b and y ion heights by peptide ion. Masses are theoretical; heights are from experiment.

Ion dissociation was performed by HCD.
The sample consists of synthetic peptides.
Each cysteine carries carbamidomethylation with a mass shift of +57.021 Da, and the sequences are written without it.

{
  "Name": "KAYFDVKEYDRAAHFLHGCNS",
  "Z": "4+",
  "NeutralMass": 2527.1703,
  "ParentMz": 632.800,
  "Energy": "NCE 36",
  "peakList": [[106.050, 73.3, "y1"], [200.139, 26.7, "b2"], [220.093, 46.7, "y2"], [363.203, 20.0, "b3"], [380.123, 13.3, "y3"], [437.145, 6.7, "y4"], [510.271, 20.0, "b4"], [565.614, 13.3, "b14^3"], [574.204, 40.0, "y5"], [602.278, 13.3, "y15^3"], [614.637, 46.7, "b15^3"], [625.298, 100.0, "b5"], [630.301, 13.3, "b10^2"], [635.299, 26.7, "y11^2"], [687.288, 13.3, "y6"], [708.351, 13.3, "b11^2"], [717.025, 13.3, "b18^3"], [724.366, 20.0, "b6"], [770.369, 13.3, "b19^3"], [774.344, 13.3, "y13^2"], [777.020, 6.7, "y19^3"], [779.388, 13.3, "b13^2"], [808.383, 13.3, "b20^3"], [838.865, 20.0, "y14^2"], [847.918, 20.0, "b14^2"], [902.913, 13.3, "y15^2"], [921.452, 13.3, "b15^2"], [977.994, 13.3, "b16^2"], [1009.961, 6.7, "y17^2"], [1046.524, 13.3, "b17^2"]]
}

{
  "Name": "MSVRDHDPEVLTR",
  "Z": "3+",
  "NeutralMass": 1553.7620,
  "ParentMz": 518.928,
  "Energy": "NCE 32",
  "peakList": [[175.119, 13.0, "y1"], [219.080, 5.0, "b2"], [276.167, 6.0, "y2"], [357.711, 51.0, "y6^2"], [363.671, 13.0, "b6^2"], [389.251, 21.0, "y3"], [415.224, 2.0, "y7^2"], [421.185, 66.0, "b7^2"], [469.711, 4.0, "b8^2"], [474.249, 3.0, "b4"], [483.754, 2.0, "y8^2"], [488.319, 44.0, "y4"], [534.232, 11.0, "b9^2"], [583.767, 2.0, "b10^2"], [589.276, 11.0, "b5"], [617.362, 29.0, "y5"], [668.852, 8.0, "y11^2"], [712.368, 33.0, "y12^2"], [714.414, 100.0, "y6"], [726.335, 12.0, "b6"], [829.441, 6.0, "y7"], [841.362, 43.0, "b7"], [1067.458, 1.0, "b9"]]
}

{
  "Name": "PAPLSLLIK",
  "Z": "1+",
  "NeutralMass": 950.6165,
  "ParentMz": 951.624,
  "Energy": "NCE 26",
  "peakList": [[147.113, 1.0, "y1"], [169.097, 2.0, "b2"], [266.150, 1.0, "b3"], [373.281, 6.0, "y3"], [379.234, 14.0, "b4"], [466.266, 10.0, "b5"], [486.365, 8.0, "y4"], [573.397, 13.0, "y5"], [579.350, 32.0, "b6"], [692.434, 100.0, "b7"], [783.534, 65.0, "y7"], [805.518, 74.0, "b8"], [854.571, 5.0, "y8"]]
}

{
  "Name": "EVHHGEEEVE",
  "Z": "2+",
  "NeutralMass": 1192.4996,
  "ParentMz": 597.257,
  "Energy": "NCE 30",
  "peakList": [[148.060, 52.0, "y1"], [229.118, 5.0, "b2"], [247.129, 30.0, "y2"], [409.675, 17.0, "b7^2"], [474.196, 76.0, "b8^2"], [503.236, 6.0, "b4"], [523.731, 21.0, "b9^2"], [560.258, 6.0, "b5"], [689.300, 7.0, "b6"], [818.343, 16.0, "b7"], [947.385, 100.0, "b8"], [1046.454, 19.0, "b9"]]
}

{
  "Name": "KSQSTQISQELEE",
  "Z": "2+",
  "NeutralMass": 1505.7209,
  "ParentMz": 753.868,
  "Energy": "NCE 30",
  "peakList": [[148.060, 33.8, "y1"], [216.134, 4.4, "b2"], [277.103, 42.7, "y2"], [330.669, 1.5, "b6^2"], [344.193, 11.8, "b3"], [387.211, 7.4, "b7^2"], [390.187, 20.6, "y3"], [430.727, 8.8, "b8^2"], [431.225, 11.8, "b4"], [494.757, 11.8, "b9^2"], [519.230, 10.3, "y4"], [532.273, 13.2, "b5"], [559.278, 94.1, "b10^2"], [615.820, 8.8, "b11^2"], [647.288, 5.9, "y5"], [660.331, 38.2, "b6"], [680.341, 5.9, "b12^2"], [734.320, 10.3, "y6"], [773.415, 100.0, "b7"], [847.404, 2.9, "y7"], [860.447, 30.9, "b8"], [988.506, 33.8, "b9"], [1117.548, 98.5, "b10"], [1230.632, 48.5, "b11"], [1359.675, 5.9, "b12"]]
}

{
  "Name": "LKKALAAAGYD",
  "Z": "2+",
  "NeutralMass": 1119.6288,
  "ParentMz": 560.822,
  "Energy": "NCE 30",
  "peakList": [[134.045, 24.0, "y1"], [242.186, 25.0, "b2"], [297.108, 75.0, "y2"], [313.223, 6.0, "b6^2"], [354.130, 20.0, "y3"], [384.261, 10.0, "b8^2"], [412.771, 22.0, "b9^2"], [425.167, 22.0, "y4"], [441.318, 16.0, "b4"], [494.303, 41.0, "b10^2"], [496.204, 14.0, "y5"], [504.280, 17.0, "y10^2"], [554.402, 20.0, "b5"], [567.241, 10.0, "y6"], [625.440, 31.0, "b6"], [696.477, 32.0, "b7"], [767.514, 49.0, "b8"], [824.535, 100.0, "b9"], [879.457, 33.0, "y9"], [987.599, 11.0, "b10"], [1007.552, 5.0, "y10"]]
}

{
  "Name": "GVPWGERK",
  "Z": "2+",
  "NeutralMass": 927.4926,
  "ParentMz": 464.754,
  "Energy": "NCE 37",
  "peakList": [[147.113, 2.0, "y1"], [157.097, 7.0, "b2"], [303.214, 7.0, "y2"], [338.182, 5.0, "y5^2"], [386.709, 47.0, "y6^2"], [432.257, 2.0, "y3"], [489.278, 76.0, "y4"], [626.293, 3.0, "b6"], [675.357, 100.0, "y5"], [772.410, 36.0, "y6"]]
}

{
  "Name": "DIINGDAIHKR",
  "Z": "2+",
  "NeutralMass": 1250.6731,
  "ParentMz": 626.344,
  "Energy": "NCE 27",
  "peakList": [[175.119, 50.0, "y1"], [229.118, 84.0, "b2"], [303.214, 10.0, "y2"], [342.202, 16.0, "b3"], [440.273, 19.0, "y3"], [455.746, 35.0, "y8^2"], [456.245, 14.0, "b4"], [512.288, 90.0, "y9^2"], [553.357, 14.0, "y4"], [568.830, 21.0, "y10^2"], [624.394, 27.0, "y5"], [796.442, 51.0, "y7"], [910.485, 100.0, "y8"], [1023.569, 35.0, "y9"], [1077.569, 15.0, "b10"]]
}